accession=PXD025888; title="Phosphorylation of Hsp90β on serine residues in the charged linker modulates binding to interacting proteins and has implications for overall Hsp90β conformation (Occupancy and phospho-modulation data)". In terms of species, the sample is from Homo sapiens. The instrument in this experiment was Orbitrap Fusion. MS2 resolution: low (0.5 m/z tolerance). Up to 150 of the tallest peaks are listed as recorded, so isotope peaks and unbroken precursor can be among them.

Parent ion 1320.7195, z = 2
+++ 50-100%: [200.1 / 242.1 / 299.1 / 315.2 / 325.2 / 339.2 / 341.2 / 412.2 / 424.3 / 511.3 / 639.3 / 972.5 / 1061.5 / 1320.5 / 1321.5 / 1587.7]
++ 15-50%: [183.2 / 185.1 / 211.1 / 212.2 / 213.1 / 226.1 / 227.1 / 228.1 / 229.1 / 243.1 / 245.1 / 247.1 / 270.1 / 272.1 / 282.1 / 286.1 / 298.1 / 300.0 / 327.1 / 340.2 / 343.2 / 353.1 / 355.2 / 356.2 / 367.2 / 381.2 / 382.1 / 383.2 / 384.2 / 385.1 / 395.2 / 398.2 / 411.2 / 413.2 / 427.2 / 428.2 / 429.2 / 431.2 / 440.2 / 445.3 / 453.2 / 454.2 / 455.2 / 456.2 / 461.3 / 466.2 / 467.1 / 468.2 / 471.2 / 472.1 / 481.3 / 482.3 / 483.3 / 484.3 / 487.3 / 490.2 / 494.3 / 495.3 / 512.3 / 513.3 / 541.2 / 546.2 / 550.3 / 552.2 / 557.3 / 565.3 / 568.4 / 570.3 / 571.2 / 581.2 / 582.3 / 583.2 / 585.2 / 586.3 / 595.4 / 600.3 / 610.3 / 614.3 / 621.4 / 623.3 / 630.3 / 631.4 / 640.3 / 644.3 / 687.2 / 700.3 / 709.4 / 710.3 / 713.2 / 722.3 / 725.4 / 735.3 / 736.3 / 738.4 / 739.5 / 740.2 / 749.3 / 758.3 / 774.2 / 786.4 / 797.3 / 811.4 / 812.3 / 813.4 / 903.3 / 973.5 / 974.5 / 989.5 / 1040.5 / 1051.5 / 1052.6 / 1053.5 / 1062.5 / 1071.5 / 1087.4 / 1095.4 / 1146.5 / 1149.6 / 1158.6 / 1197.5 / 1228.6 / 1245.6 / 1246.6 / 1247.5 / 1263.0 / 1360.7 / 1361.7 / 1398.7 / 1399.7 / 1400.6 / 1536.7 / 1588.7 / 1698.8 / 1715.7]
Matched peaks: [(185.1, "a2"), (212.2, "y2"), (325.2, "y3"), (341.2, "b3"), (395.2, "b4-NH3"), (412.2, "b4"), (424.3, "y4"), (494.3, "b5-NH3"), (511.3, "b5"), (512.3, "b5 13C"), (552.2, "y5"), (610.3, "b6"), (639.3, "y6"), (640.3, "y6 13C"), (725.4, "b7"), (738.4, "y7"), (739.5, "y7 13C"), (812.3, "b8"), (972.5, "y9"), (973.5, "y9 13C"), (1071.5, "y10"), (1149.6, "b12-H2O"), (1158.6, "y11"), (1245.6, "y12"), (1246.6, "y12 13C"), (1360.7, "y13"), (1361.7, "y13 13C"), (1587.7, "y16"), (1588.7, "y16 13C"), (1715.7, "y17")]
Proposed sequence: VLQAVVDSLQGGLDSSVSFVSQVLGK[Label:13C(6)15N(2)]
Match probability: 99%
Modified residues: a heavy SILAC label on K26
Elemental formula: C110[13C]6H194N28[15N]2O39
Share of listed intensity explained: 27%
Backbone bonds with an ion: 19 of 25
Protein match: Telomere length regulation protein TEL2 homolog (TELO2, Q9Y4R8)
Protein positions: 195-220
Species: Homo sapiens
Precursor neutral mass: 2639.424 Da
Stretches of unproven order: V1-Q3, G11-L13, S18-F19, G25-K26